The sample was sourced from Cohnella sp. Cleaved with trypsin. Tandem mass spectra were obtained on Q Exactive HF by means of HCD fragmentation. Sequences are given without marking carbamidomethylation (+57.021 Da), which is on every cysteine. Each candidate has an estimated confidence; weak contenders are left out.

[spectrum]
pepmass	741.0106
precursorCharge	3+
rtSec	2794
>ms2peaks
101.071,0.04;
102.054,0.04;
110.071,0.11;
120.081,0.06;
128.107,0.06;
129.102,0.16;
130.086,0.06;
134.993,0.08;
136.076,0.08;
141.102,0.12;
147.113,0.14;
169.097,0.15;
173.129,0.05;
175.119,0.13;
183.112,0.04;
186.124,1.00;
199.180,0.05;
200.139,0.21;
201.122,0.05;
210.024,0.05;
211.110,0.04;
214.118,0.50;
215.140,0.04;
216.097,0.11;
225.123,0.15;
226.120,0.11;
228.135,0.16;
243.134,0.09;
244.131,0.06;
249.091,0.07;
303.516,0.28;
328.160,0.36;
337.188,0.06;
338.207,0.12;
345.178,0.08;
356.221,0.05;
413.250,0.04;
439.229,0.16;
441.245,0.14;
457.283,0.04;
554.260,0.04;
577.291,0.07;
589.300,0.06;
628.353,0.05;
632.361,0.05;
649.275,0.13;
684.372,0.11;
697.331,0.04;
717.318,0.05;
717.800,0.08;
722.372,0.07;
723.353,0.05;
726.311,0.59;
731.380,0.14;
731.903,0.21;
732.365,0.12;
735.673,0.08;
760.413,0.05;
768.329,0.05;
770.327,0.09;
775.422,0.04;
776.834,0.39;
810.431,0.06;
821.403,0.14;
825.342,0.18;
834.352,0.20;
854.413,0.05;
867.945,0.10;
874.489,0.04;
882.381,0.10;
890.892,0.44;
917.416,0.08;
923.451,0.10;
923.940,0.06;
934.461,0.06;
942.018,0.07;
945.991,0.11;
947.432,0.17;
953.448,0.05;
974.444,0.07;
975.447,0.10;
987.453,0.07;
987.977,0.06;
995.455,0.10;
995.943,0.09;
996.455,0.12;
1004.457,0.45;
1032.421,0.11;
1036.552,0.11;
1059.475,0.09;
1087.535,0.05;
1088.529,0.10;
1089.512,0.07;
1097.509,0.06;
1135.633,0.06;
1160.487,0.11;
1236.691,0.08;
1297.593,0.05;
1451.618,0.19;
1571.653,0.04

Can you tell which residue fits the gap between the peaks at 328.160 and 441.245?
A residue mass of 113.084, that of leucine or isoleucine (L/I), matches the observed gap of 113.085.

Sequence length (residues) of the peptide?
Residues: 19.

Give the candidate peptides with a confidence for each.
NVNILDTPGHQDFSEDTYR
Assignment confidence: 99%

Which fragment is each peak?
175.12 y1 +R, 439.23 y3 +TY, 554.26 y4 +D, 770.33 y6 +SE, 1032.42 y8 +DF, 1160.49 y9 +Q, 649.28 y10^2+ +H, 1451.62 y12 +PG, 726.31 y12^2+, 776.83 y13^2+ +T, 834.35 y14^2+ +D, 890.89 y15^2+ +L, 947.43 y16^2+ +I, 1004.46 y17^2+ +N, 214.12 b2 +NV, 328.16 b3 +N, 441.25 b4 +I, 211.11 y3-H2O^2+, 717.80 y12-NH3^2+, 768.33 y13-NH3^2+, 825.34 y14-H2O^2+, 882.38 y15-NH3^2+, 995.46 y17-H2O^2+, 995.94 y17-NH3^2+, 186.12 a2, 413.25 a4, 200.14 int NI-CO, 228.14 int NI, 101.07 Q immonium, 102.05 E immonium, 110.07 H immonium, 120.08 F immonium, 136.08 Y immonium

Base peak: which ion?
Ion: a2. m/z: 186.124. Corresponds to the first 2 residues (NV), charge 1+, minus CO.

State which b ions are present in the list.
b2, b3 and b4.

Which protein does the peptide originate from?
Peptide chain release factor 3 (prfC, A0ABT6TLQ7, Cohnella hashimotonis), residues 86 to 104.

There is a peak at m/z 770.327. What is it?
For m/z 770.327, the assignment is y6: the last 6 residues (SEDTYR), charge 1+.